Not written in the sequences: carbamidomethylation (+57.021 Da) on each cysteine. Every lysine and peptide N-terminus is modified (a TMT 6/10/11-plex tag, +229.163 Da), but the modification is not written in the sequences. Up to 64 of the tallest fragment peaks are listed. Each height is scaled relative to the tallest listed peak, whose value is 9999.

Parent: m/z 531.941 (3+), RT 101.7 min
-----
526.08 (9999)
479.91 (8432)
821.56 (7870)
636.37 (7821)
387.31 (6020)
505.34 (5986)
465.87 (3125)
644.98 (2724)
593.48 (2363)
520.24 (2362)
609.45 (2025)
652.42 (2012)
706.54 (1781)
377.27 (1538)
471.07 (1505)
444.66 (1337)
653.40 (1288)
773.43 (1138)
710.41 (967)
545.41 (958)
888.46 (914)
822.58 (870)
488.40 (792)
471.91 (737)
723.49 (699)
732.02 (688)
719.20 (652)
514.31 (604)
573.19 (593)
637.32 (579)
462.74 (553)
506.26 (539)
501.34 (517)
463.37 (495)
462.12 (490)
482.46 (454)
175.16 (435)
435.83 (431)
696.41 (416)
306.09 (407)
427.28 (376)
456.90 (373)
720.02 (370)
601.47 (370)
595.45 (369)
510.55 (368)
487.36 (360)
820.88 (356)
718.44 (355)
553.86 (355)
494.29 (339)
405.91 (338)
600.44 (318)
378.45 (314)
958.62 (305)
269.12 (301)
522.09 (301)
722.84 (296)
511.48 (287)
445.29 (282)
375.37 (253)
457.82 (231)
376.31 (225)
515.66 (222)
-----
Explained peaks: y1+ at 175.16, y3+ at 377.27, y4+ at 505.34, y5+ at 636.37, y6+ at 773.43, y6++ at 387.31, y7+ at 888.46, y7++ at 444.66, y8++ at 501.34, y10++ at 601.47, b3+ at 593.48, b4+ at 706.54, b5+ at 821.56, b6+ at 958.62, b6++ at 479.91, b7++ at 545.41, b8++ at 609.45, b9++ at 644.98, b10++ at 710.41, y4-H2O+ at 487.36, b6-H2O++ at 471.07, parent-H2O+++ at 526.08, y3+ isotope at 378.45, y4+ isotope at 506.26, y5+ isotope at 637.32, b5+ isotope at 822.58
Peptide candidates:
#1 YSLLDHMQAMR 0.99
Theoretical neutral mass: 1592.8006 Da
Backbone bonds with an ion: 9 of 10
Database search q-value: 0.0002
Order not fixed by the main ion series: S2-L3

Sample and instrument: The analysed material came from Homo sapiens. The sample: run type: fraction series; strain: Jurkat; material: cells; health: T-cell acute lymphoblastic leukemia cell line; time: 4 hours; tmt channels: vehicle (DMSO) x3, ALV1 1 µM, ALV2 1 µM; fraction: 20. The enzyme used for digestion was trypsin. Fragment spectra were generated by CID and measured on Orbitrap Fusion Lumos. Fragment m/z values are accurate only to about 0.5.